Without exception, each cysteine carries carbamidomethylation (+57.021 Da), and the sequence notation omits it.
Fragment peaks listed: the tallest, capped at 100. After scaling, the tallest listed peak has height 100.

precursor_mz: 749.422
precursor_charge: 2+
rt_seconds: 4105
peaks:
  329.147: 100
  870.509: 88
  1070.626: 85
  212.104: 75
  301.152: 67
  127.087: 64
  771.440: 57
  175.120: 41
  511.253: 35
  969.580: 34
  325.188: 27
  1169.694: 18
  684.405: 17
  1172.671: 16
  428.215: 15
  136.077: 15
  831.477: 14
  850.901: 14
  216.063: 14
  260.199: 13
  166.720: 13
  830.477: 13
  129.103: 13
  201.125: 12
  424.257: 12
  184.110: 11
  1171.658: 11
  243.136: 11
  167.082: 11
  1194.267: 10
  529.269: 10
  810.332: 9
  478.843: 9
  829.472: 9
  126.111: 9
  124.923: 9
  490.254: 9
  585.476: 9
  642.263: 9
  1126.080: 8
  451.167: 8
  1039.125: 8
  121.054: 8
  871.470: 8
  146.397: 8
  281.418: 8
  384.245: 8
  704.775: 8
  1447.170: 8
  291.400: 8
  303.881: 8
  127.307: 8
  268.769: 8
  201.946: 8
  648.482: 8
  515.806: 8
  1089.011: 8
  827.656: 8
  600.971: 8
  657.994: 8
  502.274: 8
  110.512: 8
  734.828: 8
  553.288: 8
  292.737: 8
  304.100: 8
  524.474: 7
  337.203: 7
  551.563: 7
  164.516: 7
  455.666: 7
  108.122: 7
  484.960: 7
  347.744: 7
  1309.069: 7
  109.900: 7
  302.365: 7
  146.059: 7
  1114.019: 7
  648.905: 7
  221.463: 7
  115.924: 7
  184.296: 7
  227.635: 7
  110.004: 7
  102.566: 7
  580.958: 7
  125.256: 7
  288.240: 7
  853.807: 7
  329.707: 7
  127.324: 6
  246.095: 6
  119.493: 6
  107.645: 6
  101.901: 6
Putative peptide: [Carbamyl]-GDIVTVVSPALLDR 99%
Modifications: carbamylation on the N-terminus; Elemental formula: C65H112N18O22; Cleavages seen: 8 of 13; Stretches of unproven order: G1-D2, P9-D13
Matched peaks: 175.120 = y1 +R, 684.405 = y6, 771.440 = y7 +S, 870.509 = y8 +V, 969.580 = y9 +V, 1070.626 = y10 +T, 1169.694 = y11 +V, 216.063 = b2 +[Carbamyl]-GD, 329.147 = b3 +I, 428.215 = b4 +V, 529.269 = b5 +T, 511.253 = b5-18, 301.152 = a3, 201.125 = int(VT)

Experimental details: Sample origin: Homo sapiens. Recorded for this sample: clinical group: histologically normal; time: adult; material: heart; extract: basic reversed-phase peptide fractionation; method: basic reversed-phase fractionation, LTQ Orbitrap Velos; fraction: 21. Digestion protease: trypsin. These are HCD spectra.